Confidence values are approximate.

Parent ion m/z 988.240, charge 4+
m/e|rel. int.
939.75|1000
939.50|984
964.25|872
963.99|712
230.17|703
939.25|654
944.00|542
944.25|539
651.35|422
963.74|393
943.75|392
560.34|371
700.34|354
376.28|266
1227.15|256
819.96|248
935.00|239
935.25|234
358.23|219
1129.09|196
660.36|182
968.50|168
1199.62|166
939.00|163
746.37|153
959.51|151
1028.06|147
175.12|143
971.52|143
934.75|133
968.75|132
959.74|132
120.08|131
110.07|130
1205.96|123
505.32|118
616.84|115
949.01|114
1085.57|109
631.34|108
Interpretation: (tmt)-QGFS(ph)DK(tmt)ES(ph)PVSDLTSDLYQDK(tmt)QEEK(tmt)
How sure: 95%
PTMs: a TMT 6/10/11-plex tag on the N-terminus, phosphorylation on S4, a TMT 6/10/11-plex tag on K6, phosphorylation on S8, a TMT 6/10/11-plex tag on K21 and a TMT 6/10/11-plex tag on K25
Theoretical neutral mass: 3948.9094 Da
Intensity explained: 45%
Cleavages seen: 10 of 24
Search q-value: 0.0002
From protein: Microtubule-associated protein 1B (Map1b, P15205)
Location: 1429-1453
Precursor neutral mass: 3948.931 Da
Order not shown by the fragments: G2-S8, P9-V10, T14-D16, L17-D20, K21-E23
Peak assignments: 964.25 p-H3PO4++++ 13C2 | 963.99 p-H3PO4++++ 13C | 230.17 cleaved tag | 963.74 p-H3PO4++++ | 560.34 y5++ | 700.34 b8-H3PO4++ | 376.28 y1 | 1227.15 y17++ | 819.96 y9++ | 358.23 b1 | 1129.09 y15++ | 746.37 b5-H3PO4 | 1028.06 y13++ | 971.52 y12++ | 120.08 imm(F) | 505.32 y2 | 616.84 b7-H3PO4++ | 1085.57 y14++ | 631.34 b4-H3PO4

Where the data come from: Sample species: Rattus norvegicus. Sample details: strain: INS-1E; material: cell lysate; medium: Krebs-Ringer bicarbonate HEPES buffer; extract: TiO2 phosphopeptide-enriched; multiplexed conditions: high glucose 16.7 mM and low glucose 2.5 mM at 5, 30 and 60 min. enzyme=trypsin. Instrument = LTQ Orbitrap Elite.